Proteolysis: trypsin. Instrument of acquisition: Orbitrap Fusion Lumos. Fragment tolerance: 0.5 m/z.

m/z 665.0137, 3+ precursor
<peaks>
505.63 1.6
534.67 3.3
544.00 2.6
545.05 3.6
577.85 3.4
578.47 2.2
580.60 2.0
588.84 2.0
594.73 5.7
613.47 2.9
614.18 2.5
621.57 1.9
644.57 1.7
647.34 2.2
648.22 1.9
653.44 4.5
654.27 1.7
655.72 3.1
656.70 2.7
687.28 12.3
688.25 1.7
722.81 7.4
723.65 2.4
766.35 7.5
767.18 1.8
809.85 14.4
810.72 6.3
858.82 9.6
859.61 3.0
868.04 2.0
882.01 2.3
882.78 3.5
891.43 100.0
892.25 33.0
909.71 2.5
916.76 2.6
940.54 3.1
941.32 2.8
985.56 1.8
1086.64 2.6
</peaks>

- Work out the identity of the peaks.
  y12^2+ = 577.85 | y13^2+ = 613.47 | y14^2+ = 687.28 | y17^2+ = 809.85 | y18^2+ = 891.43 | y19^2+ = 940.54

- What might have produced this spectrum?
  1. LVYSSAFASGNLGGSRPGPR - almost certain, 99%

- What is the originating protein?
  Plastid lipid-associated protein/fibrillin conserved domain-containing protein (SELMODRAFT_150245, D8RV95), residues 111 to 130 (shared; other genes: 1).

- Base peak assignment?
  Ion: y18^2+. m/z: 891.43. Corresponds to the last 18 residues (YSSAFASGNLGGSRPGPR), charge 2+.